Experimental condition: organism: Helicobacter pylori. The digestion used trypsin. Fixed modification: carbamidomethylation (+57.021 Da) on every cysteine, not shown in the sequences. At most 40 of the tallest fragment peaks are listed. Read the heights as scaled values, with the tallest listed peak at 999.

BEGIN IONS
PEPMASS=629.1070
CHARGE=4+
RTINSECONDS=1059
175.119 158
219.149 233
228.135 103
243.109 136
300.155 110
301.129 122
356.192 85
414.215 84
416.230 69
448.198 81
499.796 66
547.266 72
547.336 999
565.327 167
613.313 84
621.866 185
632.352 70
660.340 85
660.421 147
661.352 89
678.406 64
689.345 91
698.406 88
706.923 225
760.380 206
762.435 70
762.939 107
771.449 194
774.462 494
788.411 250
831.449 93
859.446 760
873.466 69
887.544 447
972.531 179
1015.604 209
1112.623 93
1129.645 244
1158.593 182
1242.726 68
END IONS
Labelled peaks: 175.119 is y1 +R; 547.336 is y4 +PFK; 660.421 is y5 +I; 774.462 is y6 +N; 887.544 is y7 +L; 1015.604 is y8 +Q; 1129.645 is y9 +N; 565.327 is y9^2; 1242.726 is y10 +L; 621.866 is y10^2; 678.406 is y11^2 +L; 706.923 is y12^2 +G; 771.449 is y13^2 +E; 547.266 is b4; 788.411 is b6 +LQ; 859.446 is b7 +A; 972.531 is b8 +I; 1158.593 is b10 +EG; 499.796 is y8-17^2; 1112.623 is y9-17; 698.406 is y12-17^2; 762.435 is y13-18^2; 762.939 is y13-17^2; 219.149 is a2; 831.449 is a7; 228.135 is internal LN; 243.109 is internal NQ; 300.155 is internal IEG; 301.129 is internal YH; 356.192 is internal LNQ; 414.215 is internal YHL; 448.198 is internal FYH
Best match: VFYHLQAIEGLLNQLNIPFKR, firm, 99%
Calculated mass: 2512.3954 Da
Mass error: +1.4 ppm
Order not shown by the fragments: V1-H4, L5-Q6, P18-K20